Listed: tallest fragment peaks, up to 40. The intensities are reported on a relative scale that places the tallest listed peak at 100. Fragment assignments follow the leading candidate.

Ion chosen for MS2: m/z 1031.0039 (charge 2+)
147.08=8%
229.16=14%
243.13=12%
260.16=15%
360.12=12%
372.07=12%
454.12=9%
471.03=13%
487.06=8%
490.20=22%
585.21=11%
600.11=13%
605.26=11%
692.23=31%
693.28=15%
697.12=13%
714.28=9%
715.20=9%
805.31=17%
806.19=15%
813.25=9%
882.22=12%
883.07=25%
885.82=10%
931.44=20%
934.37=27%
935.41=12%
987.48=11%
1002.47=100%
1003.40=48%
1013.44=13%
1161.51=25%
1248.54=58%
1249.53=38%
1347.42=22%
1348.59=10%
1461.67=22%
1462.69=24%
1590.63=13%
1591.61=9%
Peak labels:
147.08  y1
260.16  y2
490.20  y4
605.26  y5
692.23  y6
805.31  y7
934.37  y8
1161.51  y10
1248.54  y11
1461.67  y13
1590.63  y14
229.16  b2
471.03  b4
600.11  b5
714.28  b6
813.25  b7
243.13  y2-NH3
372.07  y3-NH3
454.12  b4-NH3
697.12  b6-NH3
882.22  b8-H2O
693.28  y6 13C
935.41  y8 13C
1249.53  y11 13C
1462.69  y13 13C
1591.61  y14 13C
Assignment: VENQENVSNLEISDTELK
Confidence: very strong, 99%
Mods: none
Share of listed intensity explained: 60%
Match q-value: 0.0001
Order taken from the database: V1-E2, N3-Q4, N9-L10, T15-E16

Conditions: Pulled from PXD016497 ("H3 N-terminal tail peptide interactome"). Material from Xenopus laevis was analysed. Experimental condition: material: egg extract; extract: biotinylated H3.3 N-terminal tail peptide pull-down, streptavidin beads. The digestion used trypsin. Mass spectrometer Orbitrap Fusion, fragmentation HCD. Fragment masses are of low resolution, good to about 0.5 m/z.